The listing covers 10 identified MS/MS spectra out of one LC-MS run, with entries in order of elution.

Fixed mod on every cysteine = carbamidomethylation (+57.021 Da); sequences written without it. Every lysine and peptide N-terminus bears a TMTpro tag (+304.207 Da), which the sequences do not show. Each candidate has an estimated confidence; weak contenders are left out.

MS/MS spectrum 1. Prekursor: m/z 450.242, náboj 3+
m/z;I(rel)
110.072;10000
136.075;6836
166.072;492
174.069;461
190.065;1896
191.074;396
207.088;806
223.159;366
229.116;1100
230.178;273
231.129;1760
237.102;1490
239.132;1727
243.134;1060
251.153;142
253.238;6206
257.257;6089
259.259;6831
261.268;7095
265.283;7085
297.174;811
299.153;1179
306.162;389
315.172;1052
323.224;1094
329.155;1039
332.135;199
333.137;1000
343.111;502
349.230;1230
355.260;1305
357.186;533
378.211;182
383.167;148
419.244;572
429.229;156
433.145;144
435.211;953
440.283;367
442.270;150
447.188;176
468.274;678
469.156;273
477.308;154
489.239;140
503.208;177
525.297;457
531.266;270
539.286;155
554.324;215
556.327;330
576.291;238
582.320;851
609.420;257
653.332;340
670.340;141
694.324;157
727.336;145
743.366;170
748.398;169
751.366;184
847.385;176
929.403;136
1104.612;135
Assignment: YGGPNHIMR - very strong, 98%
Modifications: only the fixed ones; Molecular formula: C53[13C]7H94N16[15N]2O15S
Marked peaks: 110.072 H immonium; 136.075 Y immonium; 306.162 y2; 419.244 y3; 440.283 a1; 468.274 b1; 525.297 b2; 539.286 y4-NH3; 554.324 a3; 582.320 b3; 670.340 y5

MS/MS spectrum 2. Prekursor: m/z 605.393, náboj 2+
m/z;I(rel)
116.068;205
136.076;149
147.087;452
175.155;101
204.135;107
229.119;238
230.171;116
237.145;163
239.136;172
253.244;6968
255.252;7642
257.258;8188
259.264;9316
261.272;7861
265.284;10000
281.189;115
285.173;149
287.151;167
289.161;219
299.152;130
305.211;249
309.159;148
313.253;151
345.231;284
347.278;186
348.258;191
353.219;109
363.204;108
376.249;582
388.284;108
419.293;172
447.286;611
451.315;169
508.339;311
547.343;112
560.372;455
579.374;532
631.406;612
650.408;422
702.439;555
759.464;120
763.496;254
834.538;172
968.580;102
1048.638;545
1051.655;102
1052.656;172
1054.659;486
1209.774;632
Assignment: AALAAGK - strong, 90%
Modifications: only the fixed ones; Molecular formula: C42[13C]14H98N10[15N]4O14
Marked peaks: 305.211 tag ion; 348.258 a1; 376.249 b1; 419.293 a2; 447.286 b2; 451.315 y1; 508.339 y2; 560.372 b3; 579.374 y3; 631.406 b4; 650.408 y4; 702.439 b5; 759.464 b6; 763.496 y5; 834.538 y6; 1209.774 p

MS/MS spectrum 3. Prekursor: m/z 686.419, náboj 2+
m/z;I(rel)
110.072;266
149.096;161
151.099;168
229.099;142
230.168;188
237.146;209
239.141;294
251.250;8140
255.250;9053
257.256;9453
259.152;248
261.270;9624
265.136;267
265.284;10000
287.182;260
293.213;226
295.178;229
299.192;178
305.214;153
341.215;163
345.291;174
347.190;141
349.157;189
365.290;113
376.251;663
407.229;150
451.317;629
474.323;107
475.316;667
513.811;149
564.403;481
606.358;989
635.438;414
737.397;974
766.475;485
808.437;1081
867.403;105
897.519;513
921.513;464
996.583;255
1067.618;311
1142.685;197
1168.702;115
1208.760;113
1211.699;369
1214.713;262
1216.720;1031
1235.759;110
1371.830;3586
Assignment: AVMMAIK - strong, 90%
Modifications: only the fixed ones; Molecular formula: C49[13C]14H112N10[15N]4O14S2; Species: Cricetulus griseus
Marked peaks: 305.214 tag ion; 376.251 b1; 451.317 y1; 475.316 b2; 564.403 y2; 606.358 b3; 635.438 y3; 737.397 b4; 766.475 y4; 808.437 b5; 897.519 y5; 921.513 b6; 996.583 y6; 1371.830 p

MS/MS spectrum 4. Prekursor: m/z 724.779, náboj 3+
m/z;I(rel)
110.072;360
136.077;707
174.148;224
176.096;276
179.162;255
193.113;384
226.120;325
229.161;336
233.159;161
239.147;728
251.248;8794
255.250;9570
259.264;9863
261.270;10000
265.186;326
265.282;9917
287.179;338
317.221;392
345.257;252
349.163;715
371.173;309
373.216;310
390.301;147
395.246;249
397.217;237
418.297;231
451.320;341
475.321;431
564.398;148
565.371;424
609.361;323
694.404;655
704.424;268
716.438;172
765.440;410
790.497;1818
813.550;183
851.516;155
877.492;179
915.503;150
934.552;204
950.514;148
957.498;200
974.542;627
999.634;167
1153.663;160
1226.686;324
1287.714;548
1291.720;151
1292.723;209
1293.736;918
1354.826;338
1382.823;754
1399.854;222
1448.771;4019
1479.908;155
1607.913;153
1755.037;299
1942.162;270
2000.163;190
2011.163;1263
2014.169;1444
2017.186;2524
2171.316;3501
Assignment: LFEAQGKPELK - strong, 90%
Modifications: only the fixed ones; Molecular formula: C82[13C]21H169N17[15N]6O26; Species: Cricetulus griseus
Marked peaks: 390.301 a1; 418.297 b1; 451.320 y1; 564.398 y2; 565.371 b2; 694.404 b3; 765.440 b4; 790.497 y4; 950.514 b6; 1354.826 a7; 1382.823 b7; 1479.908 b8; 1755.037 y10

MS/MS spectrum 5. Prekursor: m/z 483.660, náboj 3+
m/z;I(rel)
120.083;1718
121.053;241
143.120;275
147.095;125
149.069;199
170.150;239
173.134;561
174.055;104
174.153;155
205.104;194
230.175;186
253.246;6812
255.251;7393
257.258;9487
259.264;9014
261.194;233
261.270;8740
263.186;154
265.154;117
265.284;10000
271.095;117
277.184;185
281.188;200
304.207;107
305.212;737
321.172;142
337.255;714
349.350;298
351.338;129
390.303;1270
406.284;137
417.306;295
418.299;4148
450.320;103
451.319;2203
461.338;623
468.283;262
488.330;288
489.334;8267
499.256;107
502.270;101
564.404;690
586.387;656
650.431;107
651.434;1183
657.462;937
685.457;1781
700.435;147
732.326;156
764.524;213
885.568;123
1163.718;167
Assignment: LAPVLSIK - very strong, 99%
Modifications: only the fixed ones; Molecular formula: C56[13C]14H123N11[15N]4O16
Marked peaks: 305.212 tag ion; 390.303 a1; 418.299 b1; 451.319 y1; 461.338 a2; 489.334 b2; 564.404 y2; 586.387 b3; 651.434 y3; 657.462 a4; 685.457 b4; 764.524 y4; 885.568 b6

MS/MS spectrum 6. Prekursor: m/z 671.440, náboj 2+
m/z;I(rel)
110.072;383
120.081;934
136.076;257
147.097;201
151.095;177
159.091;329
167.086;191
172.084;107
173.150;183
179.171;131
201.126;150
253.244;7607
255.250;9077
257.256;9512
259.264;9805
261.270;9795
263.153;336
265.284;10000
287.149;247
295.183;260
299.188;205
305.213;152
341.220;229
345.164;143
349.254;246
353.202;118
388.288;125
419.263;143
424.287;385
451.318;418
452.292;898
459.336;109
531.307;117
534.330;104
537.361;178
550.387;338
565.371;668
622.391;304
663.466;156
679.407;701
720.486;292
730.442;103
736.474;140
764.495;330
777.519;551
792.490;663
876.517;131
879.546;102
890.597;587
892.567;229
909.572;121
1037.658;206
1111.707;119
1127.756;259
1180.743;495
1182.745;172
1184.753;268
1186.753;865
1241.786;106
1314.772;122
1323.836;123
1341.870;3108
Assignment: FLGGLVK - strong, 90%
Modifications: only the fixed ones; Molecular formula: C52[13C]14H110N10[15N]4O14; Species: Cricetulus griseus
Marked peaks: 120.081 F immonium; 305.213 tag ion; 424.287 a1; 451.318 y1; 550.387 y2; 565.371 b2; 622.391 b3; 663.466 y3; 679.407 b4; 720.486 y4; 764.495 a5; 777.519 y5; 792.490 b5; 890.597 y6; 1341.870 p

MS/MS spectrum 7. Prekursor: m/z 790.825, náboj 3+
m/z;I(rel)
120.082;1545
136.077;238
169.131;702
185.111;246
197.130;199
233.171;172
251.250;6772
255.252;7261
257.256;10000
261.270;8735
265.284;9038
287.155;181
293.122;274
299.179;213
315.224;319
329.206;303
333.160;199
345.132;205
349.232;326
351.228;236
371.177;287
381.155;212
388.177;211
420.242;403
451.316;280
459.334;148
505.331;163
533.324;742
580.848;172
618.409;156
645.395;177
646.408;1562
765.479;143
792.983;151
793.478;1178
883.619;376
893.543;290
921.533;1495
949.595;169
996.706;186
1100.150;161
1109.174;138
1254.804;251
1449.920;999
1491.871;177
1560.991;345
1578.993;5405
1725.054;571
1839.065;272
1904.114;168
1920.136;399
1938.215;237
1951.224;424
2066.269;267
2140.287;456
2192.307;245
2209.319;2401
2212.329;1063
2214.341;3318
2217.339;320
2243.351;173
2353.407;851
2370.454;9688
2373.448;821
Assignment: DLLFQPVEQLKK - strong, 90%
Modifications: only the fixed ones; Molecular formula: C92[13C]21H187N19[15N]6O28
Marked peaks: 120.082 F immonium; 420.242 b1; 451.316 y1; 505.331 a2; 533.324 b2; 618.409 a3; 646.408 b3; 765.479 a4; 793.478 b4; 883.619 y2; 893.543 a5; 921.533 b5; 996.706 y3; 1449.920 y7; 1725.054 y9; 1920.136 b11; 1951.224 y11; 2370.454 p

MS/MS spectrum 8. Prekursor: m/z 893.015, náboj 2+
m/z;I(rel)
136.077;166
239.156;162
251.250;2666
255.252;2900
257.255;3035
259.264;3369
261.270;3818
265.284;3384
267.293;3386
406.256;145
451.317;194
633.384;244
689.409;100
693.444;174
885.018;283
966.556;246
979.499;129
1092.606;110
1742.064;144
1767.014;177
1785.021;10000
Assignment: TINWCLLEK - strong, 90%
Modifications: only the fixed ones; Molecular formula: C69[13C]14H135N15[15N]4O21S
Marked peaks: 406.256 b1; 451.317 y1; 633.384 b3; 693.444 y3; 966.556 y5; 979.499 b5; 1785.021 p

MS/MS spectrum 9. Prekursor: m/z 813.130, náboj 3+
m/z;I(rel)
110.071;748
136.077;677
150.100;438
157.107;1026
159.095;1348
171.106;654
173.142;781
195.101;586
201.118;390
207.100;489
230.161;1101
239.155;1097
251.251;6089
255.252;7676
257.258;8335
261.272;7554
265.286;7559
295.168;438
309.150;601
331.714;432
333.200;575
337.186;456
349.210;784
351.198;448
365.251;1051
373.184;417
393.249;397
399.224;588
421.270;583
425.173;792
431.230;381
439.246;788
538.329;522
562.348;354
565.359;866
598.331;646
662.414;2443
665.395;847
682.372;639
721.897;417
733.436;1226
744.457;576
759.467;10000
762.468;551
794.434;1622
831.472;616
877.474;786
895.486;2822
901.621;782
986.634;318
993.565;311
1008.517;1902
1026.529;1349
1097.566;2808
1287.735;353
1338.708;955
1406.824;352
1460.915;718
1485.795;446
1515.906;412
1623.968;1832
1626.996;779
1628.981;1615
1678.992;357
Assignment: FNVETMAQLLNIPPNK - very strong, 99%
Modifications: only the fixed ones; Molecular formula: C98[13C]14H183N23[15N]4O30S
Marked peaks: 331.714 y3^2+; 538.329 a2; 565.359 y2; 662.414 y3; 665.395 b3; 759.467 y4; 794.434 b4; 877.474 b5-H2O; 895.486 b5; 993.565 y15^2+; 1008.517 b6-H2O; 1026.529 b6; 1097.566 b7; 1338.708 b9

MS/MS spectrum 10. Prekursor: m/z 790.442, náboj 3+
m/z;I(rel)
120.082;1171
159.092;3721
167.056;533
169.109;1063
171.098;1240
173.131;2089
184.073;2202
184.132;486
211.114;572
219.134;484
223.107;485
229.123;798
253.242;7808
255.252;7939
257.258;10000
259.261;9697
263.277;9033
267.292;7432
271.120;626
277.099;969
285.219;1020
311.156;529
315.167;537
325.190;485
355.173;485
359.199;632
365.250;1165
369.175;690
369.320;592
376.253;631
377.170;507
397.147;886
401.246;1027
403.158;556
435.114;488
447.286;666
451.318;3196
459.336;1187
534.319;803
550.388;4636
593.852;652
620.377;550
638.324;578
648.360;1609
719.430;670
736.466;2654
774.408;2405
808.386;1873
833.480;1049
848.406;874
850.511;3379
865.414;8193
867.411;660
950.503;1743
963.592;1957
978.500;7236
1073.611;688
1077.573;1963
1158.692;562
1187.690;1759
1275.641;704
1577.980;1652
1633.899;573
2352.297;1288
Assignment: AASNCGIVESILNWVK - very strong, 99%
Modifications: only the fixed ones; Molecular formula: C93[13C]14H175N23[15N]4O30S; Species: Cricetulus griseus
Marked peaks: 159.092 W immonium; 376.253 b1; 447.286 b2; 451.318 y1; 534.319 b3; 550.388 y2; 648.360 b4; 719.430 y3-NH3; 736.466 y3; 808.386 b5; 833.480 y4-NH3; 850.511 y4; 865.414 b6; 950.503 a7; 963.592 y5; 978.500 b7; 1077.573 b8; 1275.641 b10-H2O

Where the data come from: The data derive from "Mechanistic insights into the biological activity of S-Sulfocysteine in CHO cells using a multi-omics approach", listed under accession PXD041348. In terms of species, the sample is from Cricetulus griseus. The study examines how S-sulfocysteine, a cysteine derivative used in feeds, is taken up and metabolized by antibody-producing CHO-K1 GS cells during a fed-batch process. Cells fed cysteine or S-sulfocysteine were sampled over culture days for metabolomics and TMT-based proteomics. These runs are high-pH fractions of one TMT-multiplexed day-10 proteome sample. Conditions of this sample: run type: fraction series; strain: CHO-K1 GS; material: cells; extract: tryptic peptides, high pH reversed-phase fraction; fraction: fraction 4. The digestion used trypsin. Note that the instrument was timsTOF Pro.